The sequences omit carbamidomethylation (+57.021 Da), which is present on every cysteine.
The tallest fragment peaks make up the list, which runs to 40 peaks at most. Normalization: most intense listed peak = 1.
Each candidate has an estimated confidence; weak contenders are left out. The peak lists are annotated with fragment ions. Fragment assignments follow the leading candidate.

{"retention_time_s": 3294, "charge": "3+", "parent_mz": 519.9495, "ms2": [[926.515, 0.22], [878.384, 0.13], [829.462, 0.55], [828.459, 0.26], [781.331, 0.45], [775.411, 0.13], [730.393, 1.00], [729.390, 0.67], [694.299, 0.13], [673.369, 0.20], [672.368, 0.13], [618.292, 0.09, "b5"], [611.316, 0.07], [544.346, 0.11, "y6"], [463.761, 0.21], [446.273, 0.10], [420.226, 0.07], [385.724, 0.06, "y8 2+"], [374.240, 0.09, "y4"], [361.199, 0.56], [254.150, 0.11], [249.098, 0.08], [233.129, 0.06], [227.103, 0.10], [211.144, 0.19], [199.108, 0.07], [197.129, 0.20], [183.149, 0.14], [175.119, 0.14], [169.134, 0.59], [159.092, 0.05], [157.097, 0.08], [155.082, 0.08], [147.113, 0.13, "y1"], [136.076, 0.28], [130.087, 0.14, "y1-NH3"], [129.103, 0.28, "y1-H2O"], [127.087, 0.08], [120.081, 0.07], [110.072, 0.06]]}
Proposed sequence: KCVTELGPEAVGAVK
P(correct): 0.90
Mods: only the fixed ones | Error: +2.2 ppm | Share of listed intensity explained: 11% | Backbone bonds with an ion: 5 of 14 | Stretches of unproven order: K1-E5, L6-G7, P8-E9, A10-V11, G12-V14

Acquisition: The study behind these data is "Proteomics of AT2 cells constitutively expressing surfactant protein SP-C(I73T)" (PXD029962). This one is from Mus musculus. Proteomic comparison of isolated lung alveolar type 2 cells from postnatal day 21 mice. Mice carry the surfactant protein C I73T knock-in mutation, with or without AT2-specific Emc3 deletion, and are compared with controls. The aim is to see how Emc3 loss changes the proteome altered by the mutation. Conditions of this sample: strain: C57BL/6J; material: isolated lung alveolar type 2 cells; genotype: Sftpc I73T knock-in (I73T/CreERT). Peptides were generated by digestion with trypsin. The mass spectrometer used was Q Exactive HF, with HCD as the fragmentation method.